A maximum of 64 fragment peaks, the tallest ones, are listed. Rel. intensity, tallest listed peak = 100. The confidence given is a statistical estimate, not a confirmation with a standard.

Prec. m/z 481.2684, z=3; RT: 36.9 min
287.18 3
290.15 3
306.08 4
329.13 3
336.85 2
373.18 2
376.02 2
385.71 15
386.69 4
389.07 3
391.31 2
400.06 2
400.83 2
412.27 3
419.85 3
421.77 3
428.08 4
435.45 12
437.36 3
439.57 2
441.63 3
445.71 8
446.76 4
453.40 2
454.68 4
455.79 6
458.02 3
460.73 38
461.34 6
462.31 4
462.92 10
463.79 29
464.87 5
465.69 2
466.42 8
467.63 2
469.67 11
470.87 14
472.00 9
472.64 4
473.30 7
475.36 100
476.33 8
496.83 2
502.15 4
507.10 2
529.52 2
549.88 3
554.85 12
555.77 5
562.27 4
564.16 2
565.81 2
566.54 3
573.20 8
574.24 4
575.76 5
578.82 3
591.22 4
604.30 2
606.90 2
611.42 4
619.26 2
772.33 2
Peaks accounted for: b6²⁺ (385.71); b7²⁺ +V (435.45); b8²⁺ +A (470.87); prec-H2O³⁺ (475.36)
Likeliest peptide: RHFTDLVAIQNK
Chance of being right: 99%
PTMs: none
Elemental formula: C64H104N20O18
Precursor mass error: -0.3 ppm
Intensity explained: 33%
Bonds covered: 3 of 11
Neutral mass: 1440.783 Da
Order not shown by the fragments: R1-L6, I9-K12

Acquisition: The proteins were cleaved with trypsin. Fragmentation = CID. Fragment tolerance: 0.5 m/z.